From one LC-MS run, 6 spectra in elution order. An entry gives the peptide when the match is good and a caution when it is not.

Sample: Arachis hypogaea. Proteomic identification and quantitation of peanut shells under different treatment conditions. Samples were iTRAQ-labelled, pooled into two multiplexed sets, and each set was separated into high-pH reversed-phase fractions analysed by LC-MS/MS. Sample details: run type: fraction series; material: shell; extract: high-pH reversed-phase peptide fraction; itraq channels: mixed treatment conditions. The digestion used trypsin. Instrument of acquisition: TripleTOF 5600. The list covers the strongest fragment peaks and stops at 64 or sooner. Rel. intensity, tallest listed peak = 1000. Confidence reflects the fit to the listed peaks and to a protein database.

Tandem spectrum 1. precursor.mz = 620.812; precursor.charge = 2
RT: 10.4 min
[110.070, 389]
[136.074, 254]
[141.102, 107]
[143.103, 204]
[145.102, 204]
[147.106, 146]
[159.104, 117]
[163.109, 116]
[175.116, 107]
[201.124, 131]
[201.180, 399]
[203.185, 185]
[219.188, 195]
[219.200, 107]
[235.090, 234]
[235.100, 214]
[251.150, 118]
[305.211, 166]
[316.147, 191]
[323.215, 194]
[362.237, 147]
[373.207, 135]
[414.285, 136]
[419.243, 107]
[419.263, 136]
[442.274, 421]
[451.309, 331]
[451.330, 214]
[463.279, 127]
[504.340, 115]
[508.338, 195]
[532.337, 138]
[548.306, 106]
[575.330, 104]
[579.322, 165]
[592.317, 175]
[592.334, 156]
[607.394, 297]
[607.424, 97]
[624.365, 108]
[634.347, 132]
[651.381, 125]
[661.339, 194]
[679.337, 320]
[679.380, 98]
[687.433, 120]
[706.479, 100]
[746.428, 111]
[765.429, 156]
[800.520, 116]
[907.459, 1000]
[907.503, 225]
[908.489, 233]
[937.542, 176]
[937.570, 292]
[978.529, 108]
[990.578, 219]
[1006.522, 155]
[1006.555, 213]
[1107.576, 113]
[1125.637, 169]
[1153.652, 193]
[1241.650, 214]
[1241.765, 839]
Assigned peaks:
235.090	y2+
305.211	intact tag
316.147	y3-H2O+
362.237	b1+
463.279	b2+
592.317	b3+
661.339	b4-H2O+
907.459	b6+
978.529	a7+
1006.522	b7+
1107.576	b8+
Candidates, best first: {"(+304.21)-GTESIDVTD": "very high"}
Mods: an iTRAQ 8-plex tag on the N-terminus | Calculated mass: 1239.6137 Da | Share of listed intensity explained: 20%

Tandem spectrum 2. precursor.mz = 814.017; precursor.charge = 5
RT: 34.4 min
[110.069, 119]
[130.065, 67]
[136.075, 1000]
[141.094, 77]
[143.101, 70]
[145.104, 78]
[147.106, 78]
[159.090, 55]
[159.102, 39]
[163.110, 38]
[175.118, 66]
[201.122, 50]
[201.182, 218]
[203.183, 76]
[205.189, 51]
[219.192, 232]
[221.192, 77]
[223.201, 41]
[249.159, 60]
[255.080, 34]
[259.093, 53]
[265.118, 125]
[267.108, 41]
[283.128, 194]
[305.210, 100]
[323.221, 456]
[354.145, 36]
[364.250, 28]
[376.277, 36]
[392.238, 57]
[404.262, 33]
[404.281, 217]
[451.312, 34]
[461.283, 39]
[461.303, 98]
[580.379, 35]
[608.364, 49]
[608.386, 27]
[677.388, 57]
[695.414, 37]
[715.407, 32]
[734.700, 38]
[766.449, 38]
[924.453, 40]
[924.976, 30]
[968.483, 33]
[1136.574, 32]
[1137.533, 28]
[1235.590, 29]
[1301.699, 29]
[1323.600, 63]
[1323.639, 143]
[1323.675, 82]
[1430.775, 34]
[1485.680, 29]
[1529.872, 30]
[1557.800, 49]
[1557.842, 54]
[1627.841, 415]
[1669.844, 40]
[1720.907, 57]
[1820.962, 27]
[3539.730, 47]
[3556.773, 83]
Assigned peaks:
110.069	imm. H
136.075	imm. Y
159.090	imm. W
404.281	b1+
451.312	y1+
461.283	y5++
461.303	b2+
580.379	a3+
608.364	b3+
677.388	b4-H2O+
695.414	b4+
766.449	b5+
1323.675	y20-NH3++
1720.907	y12-H2O+
Candidates, best first: {"(+304.21)-VGFSASSGNQYQSHSVLSWSFYSGLYYIGHK(+304.21) with an M+1 precursor": "low"}

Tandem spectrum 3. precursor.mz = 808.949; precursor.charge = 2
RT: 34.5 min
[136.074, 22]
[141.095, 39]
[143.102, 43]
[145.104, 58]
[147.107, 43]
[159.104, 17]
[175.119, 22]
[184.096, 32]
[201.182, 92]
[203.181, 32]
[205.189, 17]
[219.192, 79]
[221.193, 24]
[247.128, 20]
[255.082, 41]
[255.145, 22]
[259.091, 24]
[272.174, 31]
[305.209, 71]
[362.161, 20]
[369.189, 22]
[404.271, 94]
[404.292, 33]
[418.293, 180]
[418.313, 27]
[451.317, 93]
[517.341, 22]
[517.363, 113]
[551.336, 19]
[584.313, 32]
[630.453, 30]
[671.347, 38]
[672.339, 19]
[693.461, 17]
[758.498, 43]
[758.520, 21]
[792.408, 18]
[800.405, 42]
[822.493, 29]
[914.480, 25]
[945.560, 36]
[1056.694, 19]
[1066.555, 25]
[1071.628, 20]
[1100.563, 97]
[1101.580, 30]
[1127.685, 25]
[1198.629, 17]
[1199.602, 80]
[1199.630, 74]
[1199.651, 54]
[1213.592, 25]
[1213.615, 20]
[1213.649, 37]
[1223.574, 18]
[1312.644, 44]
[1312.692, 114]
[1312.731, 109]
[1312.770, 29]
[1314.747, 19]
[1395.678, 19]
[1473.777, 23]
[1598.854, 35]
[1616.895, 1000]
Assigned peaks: -
Candidates, best first: no peptide assigned

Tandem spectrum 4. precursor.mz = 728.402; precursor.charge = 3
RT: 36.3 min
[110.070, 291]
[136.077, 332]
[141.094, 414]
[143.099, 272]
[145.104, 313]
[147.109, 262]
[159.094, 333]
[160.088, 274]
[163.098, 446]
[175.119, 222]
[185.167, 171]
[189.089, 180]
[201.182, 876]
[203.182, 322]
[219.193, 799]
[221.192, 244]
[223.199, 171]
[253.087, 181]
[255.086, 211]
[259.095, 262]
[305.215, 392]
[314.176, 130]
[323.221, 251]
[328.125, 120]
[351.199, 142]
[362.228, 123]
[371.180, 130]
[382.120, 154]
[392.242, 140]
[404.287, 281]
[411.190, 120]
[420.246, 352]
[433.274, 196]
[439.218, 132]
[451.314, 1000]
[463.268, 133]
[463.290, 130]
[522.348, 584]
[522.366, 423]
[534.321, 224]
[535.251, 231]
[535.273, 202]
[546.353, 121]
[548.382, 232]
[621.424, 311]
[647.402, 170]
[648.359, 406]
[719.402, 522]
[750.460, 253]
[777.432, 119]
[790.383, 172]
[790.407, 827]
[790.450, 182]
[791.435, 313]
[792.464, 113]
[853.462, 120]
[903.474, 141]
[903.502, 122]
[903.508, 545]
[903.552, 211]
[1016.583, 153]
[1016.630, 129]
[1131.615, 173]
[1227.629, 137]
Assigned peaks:
305.215	intact tag
392.242	a1+
420.246	b1+
451.314	y1+
522.348	y2+
535.273	b2+
621.424	y3+
648.359	b3+
719.402	b4+
750.460	y4+
903.508	b6+
1016.583	b7+
1131.615	b8+
Candidates, best first: {"(+304.21)-N(+0.98)DLAALIDSSQEVAK(+304.21)": "very high"}
Mods: an iTRAQ 8-plex tag on the N-terminus, deamidation on N1 and an iTRAQ 8-plex tag on K15 | Calculated mass: 2182.1943 Da | Share of listed intensity explained: 29%

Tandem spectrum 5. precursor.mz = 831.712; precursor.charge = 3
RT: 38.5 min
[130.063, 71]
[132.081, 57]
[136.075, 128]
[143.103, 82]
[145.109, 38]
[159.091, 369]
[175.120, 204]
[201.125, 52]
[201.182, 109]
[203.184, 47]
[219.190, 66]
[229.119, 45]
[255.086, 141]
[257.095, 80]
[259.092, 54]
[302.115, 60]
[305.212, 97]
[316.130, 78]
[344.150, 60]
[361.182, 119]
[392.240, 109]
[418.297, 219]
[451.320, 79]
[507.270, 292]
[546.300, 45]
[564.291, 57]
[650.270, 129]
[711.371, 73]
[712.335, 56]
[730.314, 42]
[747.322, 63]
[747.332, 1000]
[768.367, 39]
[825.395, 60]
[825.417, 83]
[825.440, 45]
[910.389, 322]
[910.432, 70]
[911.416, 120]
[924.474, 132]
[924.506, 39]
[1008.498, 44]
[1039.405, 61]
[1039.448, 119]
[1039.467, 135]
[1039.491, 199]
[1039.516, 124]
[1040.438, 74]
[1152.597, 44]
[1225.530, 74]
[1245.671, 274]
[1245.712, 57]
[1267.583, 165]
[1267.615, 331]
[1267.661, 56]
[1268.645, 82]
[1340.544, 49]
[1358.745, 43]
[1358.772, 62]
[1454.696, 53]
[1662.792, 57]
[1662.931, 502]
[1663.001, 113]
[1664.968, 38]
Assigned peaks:
136.075	imm. Y
159.091	imm. W
175.120	y1+
305.212	intact tag
344.150	y3-NH3+
361.182	y3+
392.240	b1+
507.270	b2+
564.291	b3+
650.270	y6+
711.371	b4+
730.314	y7-NH3+
747.322	y7+
825.395	b6+
910.389	y8+
924.474	b7+
1039.448	y9+
1039.491	b8+
1152.597	b9+
1225.530	y10+
1267.615	b10+
1340.544	y11+
Candidates, best first: {"(+304.21)-SN(+0.98)GFGGVDLDWEYPSSDADR with an M+1 precursor": "high"}
Mods: an iTRAQ 8-plex tag on the N-terminus and deamidation on N2 | Calculated mass: 2491.1082 Da | Share of listed intensity explained: 39%

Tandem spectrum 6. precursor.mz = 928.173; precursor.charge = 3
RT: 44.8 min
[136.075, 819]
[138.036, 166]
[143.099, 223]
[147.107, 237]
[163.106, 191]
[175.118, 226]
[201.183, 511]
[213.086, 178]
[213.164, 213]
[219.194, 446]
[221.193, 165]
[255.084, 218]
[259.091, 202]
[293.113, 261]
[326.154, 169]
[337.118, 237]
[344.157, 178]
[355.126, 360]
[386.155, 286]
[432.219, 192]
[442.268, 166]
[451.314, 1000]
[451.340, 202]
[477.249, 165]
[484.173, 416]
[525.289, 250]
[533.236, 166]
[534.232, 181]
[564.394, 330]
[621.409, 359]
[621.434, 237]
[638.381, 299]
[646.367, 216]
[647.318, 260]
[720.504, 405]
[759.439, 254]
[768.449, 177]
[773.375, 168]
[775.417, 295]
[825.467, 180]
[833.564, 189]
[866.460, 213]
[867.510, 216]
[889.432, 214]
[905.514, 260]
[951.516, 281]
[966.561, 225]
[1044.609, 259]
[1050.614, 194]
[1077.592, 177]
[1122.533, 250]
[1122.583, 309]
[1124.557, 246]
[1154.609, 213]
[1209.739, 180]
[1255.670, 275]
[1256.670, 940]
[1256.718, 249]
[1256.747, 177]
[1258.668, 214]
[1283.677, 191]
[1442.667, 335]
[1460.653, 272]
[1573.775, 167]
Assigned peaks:
442.268	b1+
451.314	y1+
564.394	y2+
621.434	y3+
720.504	y4+
775.417	b4+
833.564	y5+
1209.739	y8+
1442.667	b12-H2O+
1460.653	b12+
1573.775	b13+
Candidates, best first: {"(+304.21)-HADFPGSNN(+0.98)GTGLFQTIVGLK(+304.21)": "moderate", "(+304.21)-HADFPGSN(+0.98)NGTGLFQTIVGLK(+304.21)": "very low", "(+304.21)-HADFPGSNNGTGLFQTIVGLK(+304.21) with an M+1 precursor": "very low"}
The extra dalton could be deamidation or an isotope peak.